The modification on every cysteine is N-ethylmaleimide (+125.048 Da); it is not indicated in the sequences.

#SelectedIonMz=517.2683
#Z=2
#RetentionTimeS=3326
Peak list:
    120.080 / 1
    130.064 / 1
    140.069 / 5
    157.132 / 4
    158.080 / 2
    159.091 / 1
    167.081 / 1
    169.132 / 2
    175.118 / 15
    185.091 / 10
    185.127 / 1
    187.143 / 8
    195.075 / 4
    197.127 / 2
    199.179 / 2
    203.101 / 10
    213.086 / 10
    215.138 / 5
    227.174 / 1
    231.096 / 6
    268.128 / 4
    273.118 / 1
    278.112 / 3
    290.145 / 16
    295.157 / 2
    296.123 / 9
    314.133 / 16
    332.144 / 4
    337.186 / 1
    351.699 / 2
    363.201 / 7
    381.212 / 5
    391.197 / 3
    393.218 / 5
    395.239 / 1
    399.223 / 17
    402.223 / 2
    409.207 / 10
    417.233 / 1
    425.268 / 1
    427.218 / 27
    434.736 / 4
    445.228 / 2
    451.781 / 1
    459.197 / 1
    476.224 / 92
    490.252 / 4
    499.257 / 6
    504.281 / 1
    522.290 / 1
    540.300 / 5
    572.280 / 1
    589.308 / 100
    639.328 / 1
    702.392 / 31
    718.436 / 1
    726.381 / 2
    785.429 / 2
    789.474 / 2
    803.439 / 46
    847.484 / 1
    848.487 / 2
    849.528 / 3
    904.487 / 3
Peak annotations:
  175.118 y1
  290.145 y2
  476.224 y3
  589.308 y4
  295.157 y4(2+)
  702.392 y5
  351.699 y5(2+)
  803.439 y6
  402.223 y6(2+)
  904.487 y7
  231.096 b2
  332.144 b3
  445.228 b4
  273.118 y2-NH3
  459.197 y3-NH3
  572.280 y4-NH3
  785.429 y6-H2O
  393.218 y6-H2O(2+)
  213.086 b2-H2O
  314.133 b3-H2O
  427.218 b4-H2O
  540.300 b5-H2O
  726.381 b6-H2O
  203.101 a2
  417.233 a4
  187.143 int TL-CO
  197.127 int TL-H2O
  199.179 int LL-CO
  215.138 int TL
  227.174 int LL
  159.091 imm(W)
Peptide: ETTLLWDR
Estimated confidence: 99%
Modified residues: none
Chemical formula: C46H72N12O15
Calculated monoisotopic mass: 1032.5240 Da
Error: -1.9 ppm
Bond coverage: 7 of 7
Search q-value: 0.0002
Stretches of unproven order: none

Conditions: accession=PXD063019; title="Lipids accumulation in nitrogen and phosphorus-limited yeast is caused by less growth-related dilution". The study's record names Yarrowia lipolytica and Rhodotorula toruloides. Conditions of this sample: strain: IFO0880; material: cells; method: label-free data-dependent acquisition, Orbitrap Fusion Lumos. The digesting enzyme was trypsin. Fragment ions were generated by HCD.